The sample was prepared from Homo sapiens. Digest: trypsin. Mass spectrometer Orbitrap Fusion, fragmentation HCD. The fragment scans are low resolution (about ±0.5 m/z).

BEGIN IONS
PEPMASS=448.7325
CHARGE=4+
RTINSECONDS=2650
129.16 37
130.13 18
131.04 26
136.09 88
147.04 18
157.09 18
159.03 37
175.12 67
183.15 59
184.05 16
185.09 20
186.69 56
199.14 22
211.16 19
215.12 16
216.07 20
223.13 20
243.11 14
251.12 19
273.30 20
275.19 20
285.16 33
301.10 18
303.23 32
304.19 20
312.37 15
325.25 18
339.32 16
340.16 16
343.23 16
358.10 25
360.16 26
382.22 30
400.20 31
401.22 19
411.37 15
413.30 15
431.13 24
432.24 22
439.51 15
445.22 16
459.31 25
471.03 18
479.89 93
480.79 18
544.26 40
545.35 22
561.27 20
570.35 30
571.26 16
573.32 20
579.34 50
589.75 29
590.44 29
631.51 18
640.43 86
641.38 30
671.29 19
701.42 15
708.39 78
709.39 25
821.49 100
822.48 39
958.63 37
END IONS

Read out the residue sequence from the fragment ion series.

Precursor neutral mass is 1790.901 Da (m/z 448.7325, charge state 4+).

y series, read from the C-terminus, starting from water plus a proton (19.018):
y1 175.12: +156.10 = R
y2 304.19: +129.07 = E
y3 432.24: +128.05 = K/Q
y4 579.34: +147.10 = F
y5 708.39: +129.05 = E
y6 821.49: +113.10 = L/I
y7 958.63: +137.14 = H
Spacing between the final y ion and MH+: 833.28 = a gap of unknown composition

b fragments, read from the N-terminus, starting with one proton (1.007):
b2 159.03: +158.02 = possibly A + S, or G + T
b3 216.07: +57.04 = G
b4 303.23: +87.16 = S
b5 400.20: +96.97 = P
b? 671.29: +271.09 = possibly D + R

From b 671.29, y 958.63 and the neutral mass: 163.00 = Y

Result: [158.02]GSP[271.09]YHLEF(K/Q)ER, incomplete where a mass is shown. Read L as L or I.

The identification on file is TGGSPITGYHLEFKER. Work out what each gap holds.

TG weighs 158.069, for the gap of 158.02.
ITG weighs 271.153, for the gap of 271.09.
Its calculated mass is 1790.895 Da, and the precursor gives 1790.901.

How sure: very high, 99%
Fragment annotation:
y1: 175.12
y2: 304.19
y3: 432.24
y4: 579.34
y5: 708.39
y6: 821.49
y6 2+: 411.37
y7: 958.63
y7 2+: 479.89
y9 2+: 589.75
y10 2+: 640.43
b2: 159.03
b3: 216.07
b4: 303.23
b5: 400.20
b8: 671.29
y1-H2O: 157.09
b4-H2O: 285.16
b5-H2O: 382.22
a2: 131.04
a4: 275.19
y8 2+ or y4-H2O: 561.27
imm(Y): 136.09
y5 isotope: 709.39
y6 isotope: 822.48